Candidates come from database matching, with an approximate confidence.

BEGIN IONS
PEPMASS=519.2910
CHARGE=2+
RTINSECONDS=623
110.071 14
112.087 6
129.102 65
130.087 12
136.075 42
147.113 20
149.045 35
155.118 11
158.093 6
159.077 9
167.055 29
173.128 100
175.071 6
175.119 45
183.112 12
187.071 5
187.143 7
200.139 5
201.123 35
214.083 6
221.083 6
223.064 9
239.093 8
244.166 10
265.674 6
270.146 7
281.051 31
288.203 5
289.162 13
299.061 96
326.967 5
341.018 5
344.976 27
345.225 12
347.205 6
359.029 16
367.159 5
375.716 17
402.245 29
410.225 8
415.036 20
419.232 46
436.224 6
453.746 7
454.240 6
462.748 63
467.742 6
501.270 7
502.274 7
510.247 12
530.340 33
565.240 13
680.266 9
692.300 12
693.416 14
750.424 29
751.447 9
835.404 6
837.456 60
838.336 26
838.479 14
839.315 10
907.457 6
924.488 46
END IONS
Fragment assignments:
- immonium R-NH3, 112.087
- immonium Y, 136.075
- y(1)-NH3, 158.093
- a(2), 173.128
- internal-SS, 175.071
- y(1), 175.119
- b(2)-H2O, 183.112
- b(2), 201.123
- y(4)++, 265.674
- b(3)-H2O, 270.146
- y(2), 289.162
- y(5)++, 347.205
- y(6)++, 375.716
- y(3), 402.245
- y(7)-H2O++, 410.225
- y(7)++, 419.232
- y(8)-H2O++, 453.746
- y(8)++, 462.748
- y(4), 530.340
- y(6), 750.424
- y(7), 837.456
- y(8)-NH3, 907.457
- y(8), 924.488
Top hit: LSSGYKINR - 99%
Intensity explained: 50%; Backbone bonds with an ion: 8 of 8; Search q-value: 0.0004; Observed mass: 1036.567 Da

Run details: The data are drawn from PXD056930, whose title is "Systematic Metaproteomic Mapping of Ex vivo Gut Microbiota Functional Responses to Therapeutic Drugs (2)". Experimental condition: organism: human gut metagenome; material: feces (ex vivo cultured gut microbiota). The protease used was trypsin. Data were collected with HCD fragmentation on Orbitrap Exploris 480.